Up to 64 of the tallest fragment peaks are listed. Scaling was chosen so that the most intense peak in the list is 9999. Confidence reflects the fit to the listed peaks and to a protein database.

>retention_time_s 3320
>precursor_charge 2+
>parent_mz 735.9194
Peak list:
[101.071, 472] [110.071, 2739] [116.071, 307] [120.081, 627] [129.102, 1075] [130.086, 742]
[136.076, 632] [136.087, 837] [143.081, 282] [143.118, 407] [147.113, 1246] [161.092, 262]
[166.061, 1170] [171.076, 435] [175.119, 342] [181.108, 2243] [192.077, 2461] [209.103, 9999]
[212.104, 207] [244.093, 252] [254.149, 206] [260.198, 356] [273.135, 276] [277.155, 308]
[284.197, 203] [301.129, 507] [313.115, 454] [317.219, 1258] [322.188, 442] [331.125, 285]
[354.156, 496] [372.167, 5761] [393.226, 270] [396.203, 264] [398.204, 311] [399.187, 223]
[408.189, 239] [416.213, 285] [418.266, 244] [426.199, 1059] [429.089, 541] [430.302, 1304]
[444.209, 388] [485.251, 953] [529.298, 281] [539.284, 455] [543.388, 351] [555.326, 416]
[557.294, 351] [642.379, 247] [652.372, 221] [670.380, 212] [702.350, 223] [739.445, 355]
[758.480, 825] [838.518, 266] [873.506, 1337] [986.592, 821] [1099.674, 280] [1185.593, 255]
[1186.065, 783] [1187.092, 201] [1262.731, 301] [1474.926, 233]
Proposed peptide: AHYILN[+0.9840]GGTLLGLK (almost certain, 99%)
Modified residues: deamidation on N6
Molecular formula: C68H111N17O19
Share of listed intensity explained: 66%
Protein: Alpha-2-macroglobulin (A2M, P01023)
Position in protein: 478-491
Species: Homo sapiens
Order taken from the database: A1-H2, G7-T9
Peak annotations: 110.071: Imm-H, 129.102: y1-H2O+, 130.086: y1-NH3+, 136.076: Imm-Y, 147.113: y1+, 181.108: a2+, 209.103: b2+, 260.198: y2+, 273.135: HY-CO internal, 277.155: YI internal, 284.197: LLG internal, 301.129: HY internal, 317.219: y3+, 331.125: N[+0.9840]GGT internal, 354.156: b3-H2O+, 372.167: b3+, 430.302: y4+, 485.251: b4+, 543.388: y5+, 758.480: y8+, 873.506: y9+, 986.592: y10+, 1099.674: y11+, 1262.731: y12+

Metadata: Biological source: Homo sapiens. Conditions of this sample: clinical group: histologically normal; time: adult; material: monocytes; extract: SDS-PAGE gel protein fractionation; method: gel fractionation, LTQ Orbitrap Velos; fraction: 23. Fragmentation = HCD.